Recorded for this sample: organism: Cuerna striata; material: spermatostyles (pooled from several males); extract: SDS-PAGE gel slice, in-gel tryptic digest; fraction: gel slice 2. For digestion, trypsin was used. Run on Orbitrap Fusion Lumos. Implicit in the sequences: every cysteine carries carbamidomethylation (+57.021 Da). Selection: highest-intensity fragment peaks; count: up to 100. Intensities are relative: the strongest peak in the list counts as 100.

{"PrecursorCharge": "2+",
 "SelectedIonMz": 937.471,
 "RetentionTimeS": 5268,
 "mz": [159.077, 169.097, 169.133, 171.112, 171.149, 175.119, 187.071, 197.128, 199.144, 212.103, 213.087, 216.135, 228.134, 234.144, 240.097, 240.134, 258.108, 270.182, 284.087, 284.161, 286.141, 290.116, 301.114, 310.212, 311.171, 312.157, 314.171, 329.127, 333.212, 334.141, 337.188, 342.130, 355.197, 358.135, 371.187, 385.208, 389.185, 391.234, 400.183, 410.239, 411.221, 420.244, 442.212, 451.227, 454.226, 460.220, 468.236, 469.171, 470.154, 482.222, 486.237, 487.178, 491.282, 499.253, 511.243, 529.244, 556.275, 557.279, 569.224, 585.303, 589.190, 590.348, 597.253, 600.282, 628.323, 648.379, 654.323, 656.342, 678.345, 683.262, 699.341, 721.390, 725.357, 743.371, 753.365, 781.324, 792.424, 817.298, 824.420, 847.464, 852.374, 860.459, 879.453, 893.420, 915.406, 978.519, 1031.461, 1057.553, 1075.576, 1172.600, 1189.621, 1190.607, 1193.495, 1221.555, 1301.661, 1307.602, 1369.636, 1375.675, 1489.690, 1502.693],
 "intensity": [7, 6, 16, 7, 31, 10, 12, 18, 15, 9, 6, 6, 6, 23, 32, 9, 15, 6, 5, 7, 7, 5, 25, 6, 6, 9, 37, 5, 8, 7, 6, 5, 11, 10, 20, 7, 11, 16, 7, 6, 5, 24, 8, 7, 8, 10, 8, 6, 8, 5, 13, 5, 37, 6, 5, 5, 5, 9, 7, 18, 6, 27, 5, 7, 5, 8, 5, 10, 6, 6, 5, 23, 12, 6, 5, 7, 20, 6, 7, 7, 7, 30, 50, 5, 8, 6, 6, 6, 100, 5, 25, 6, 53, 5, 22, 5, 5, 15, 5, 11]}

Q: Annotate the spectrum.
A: 234.144: y2 | 333.212: y3 | 420.244: y4 | 491.282: y5 | 590.348: y6 | 721.390: y7 | 792.424: y8 | 879.453: y9 | 978.519: y10 | 1075.576: y11 | 1189.621: y12 | 1375.675: y14 | 199.144: b2 | 314.171: b3 | 385.208: b4 | 499.253: b5 | 556.275: b6 | 216.135: y2-H2O | 1172.600: y12-NH3 | 482.222: b5-NH3 | 171.149: a2 | 159.077: int SA | 169.133: int PV-CO | 171.112: int VA | 187.071: int DA | 197.128: int PV | 212.103: int NP | 284.161: int PVS | 286.141: int VDA | 290.116: int SAM | 301.114: int DAN | 311.171: int NPV | 355.197: int PVSA | 358.135: int DANG | 389.185: int VSAM | 400.183: int VDAN | 486.237: int PVSAM | 585.303: int PVSAMV

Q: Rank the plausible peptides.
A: VVDANGENPVSAMVASVSK - 0.99

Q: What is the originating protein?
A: E1 ubiquitin-activating enzyme (g.42566, A0A1B6EJ56, Cuerna arida), residues 207 to 225.

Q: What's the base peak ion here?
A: What appears at m/z 1075.576 is y11, namely the last 11 residues (PVSAMVASVSK), charge 1+.

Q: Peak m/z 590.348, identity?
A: Peak at m/z 590.348, assigned y6: the last 6 residues (VASVSK), charge 1+.